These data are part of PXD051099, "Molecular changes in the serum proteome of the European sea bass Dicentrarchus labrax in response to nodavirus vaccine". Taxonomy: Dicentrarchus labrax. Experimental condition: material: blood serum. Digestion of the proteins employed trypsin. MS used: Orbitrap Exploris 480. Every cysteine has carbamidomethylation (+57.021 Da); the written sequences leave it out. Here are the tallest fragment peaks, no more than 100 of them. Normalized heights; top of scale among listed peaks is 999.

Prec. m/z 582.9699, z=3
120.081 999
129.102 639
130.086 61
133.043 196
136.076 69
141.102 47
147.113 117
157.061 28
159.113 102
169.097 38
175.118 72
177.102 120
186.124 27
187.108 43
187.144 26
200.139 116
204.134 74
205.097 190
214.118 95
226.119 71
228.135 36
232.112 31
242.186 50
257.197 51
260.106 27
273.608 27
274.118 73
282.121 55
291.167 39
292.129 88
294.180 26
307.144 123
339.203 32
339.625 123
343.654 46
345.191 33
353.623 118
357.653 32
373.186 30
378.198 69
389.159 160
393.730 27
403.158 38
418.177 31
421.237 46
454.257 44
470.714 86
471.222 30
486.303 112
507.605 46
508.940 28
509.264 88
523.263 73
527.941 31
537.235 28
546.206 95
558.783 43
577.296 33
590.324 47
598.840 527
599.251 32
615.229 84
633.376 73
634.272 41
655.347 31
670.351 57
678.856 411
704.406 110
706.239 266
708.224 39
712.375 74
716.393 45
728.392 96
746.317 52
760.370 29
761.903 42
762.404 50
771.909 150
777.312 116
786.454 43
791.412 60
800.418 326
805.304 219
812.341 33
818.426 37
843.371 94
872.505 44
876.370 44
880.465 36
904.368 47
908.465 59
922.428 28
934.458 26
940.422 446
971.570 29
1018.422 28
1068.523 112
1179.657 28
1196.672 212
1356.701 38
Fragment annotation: 120.081 immonium F | 129.102 y1-H2O | 130.086 y1-NH3 | 133.043 immonium C(cam) | 147.113 y1 | 177.102 a2 | 186.124 y2-H2O | 187.108 y2-NH3 | 200.139 internal QV-CO | 204.134 y2 | 205.097 b2 | 226.119 internal PQ | 228.135 internal QV | 232.112 internal VC-CO | 260.106 internal VC | 274.118 b3-H2O | 291.167 y3 | 292.129 b3 | 339.203 internal PLQ | 373.186 b4-H2O | 378.198 y4 | 577.296 precursor-NH3+++ | 590.324 y11-NH3++ | 598.840 y11++ | 678.856 y12++ | 716.393 y7 | 728.392 y13++ | 771.909 y14++ | 791.412 y15-H2O++ | 800.418 y15++ | 971.570 y9 | 1179.657 y11-NH3 | 1196.672 y11 | 1356.701 y12
Ranked matches:
1) FGSVCPQVRPLQSSGK | 99%
Mods: only the fixed ones
Molecular formula: C75H123N23O23S
Calculated monoisotopic mass: 1745.8883 Da
Mass error: -0.2 ppm
Intensity explained: 53%
Bonds covered: 11 of 15
Precursor neutral mass: 1745.888 Da
Order not shown by the fragments: P6-Q7, V8-R9, P10-Q12